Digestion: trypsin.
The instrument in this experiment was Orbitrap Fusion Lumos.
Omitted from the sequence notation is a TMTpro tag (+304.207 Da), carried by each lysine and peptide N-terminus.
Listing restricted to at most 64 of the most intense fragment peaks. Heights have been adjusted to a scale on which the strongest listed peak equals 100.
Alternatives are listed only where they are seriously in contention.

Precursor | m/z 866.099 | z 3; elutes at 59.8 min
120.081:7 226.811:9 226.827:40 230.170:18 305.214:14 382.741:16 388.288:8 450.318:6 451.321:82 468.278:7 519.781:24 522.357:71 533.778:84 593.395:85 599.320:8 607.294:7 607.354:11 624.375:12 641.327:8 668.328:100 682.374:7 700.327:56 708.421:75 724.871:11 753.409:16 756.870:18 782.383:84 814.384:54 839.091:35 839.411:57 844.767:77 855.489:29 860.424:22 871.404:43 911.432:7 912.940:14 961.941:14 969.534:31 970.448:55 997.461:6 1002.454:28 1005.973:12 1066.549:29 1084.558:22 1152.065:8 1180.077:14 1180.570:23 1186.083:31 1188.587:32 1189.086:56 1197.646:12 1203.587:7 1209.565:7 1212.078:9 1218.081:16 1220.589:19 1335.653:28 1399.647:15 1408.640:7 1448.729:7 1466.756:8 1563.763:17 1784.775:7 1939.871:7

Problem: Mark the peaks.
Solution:
imm F: 120.081
whole tag: 305.214
y1: 451.321
b1: 468.278
y2: 522.357
b6²⁺: 533.778
y3: 593.395
y8²⁺: 599.320
b7²⁺: 607.294
b2-NH3: 607.354
b2: 624.375
b9²⁺: 700.327
y4: 708.421
b10²⁺: 756.870
b11²⁺: 814.384
precursor-CH4SO³⁺: 844.767
y5: 855.489
precursor-NH3³⁺: 860.424
b12²⁺: 871.404
y6: 969.534
b14²⁺: 1002.454
b6: 1066.549
y7: 1084.558
y8: 1197.646
b9-CH4SO: 1335.653
b9: 1399.647
b10-CH4SO: 1448.729
b11-CH4SO: 1563.763

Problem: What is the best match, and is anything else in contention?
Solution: YRPETDM[+15.9949]ADLDNFDAAK - high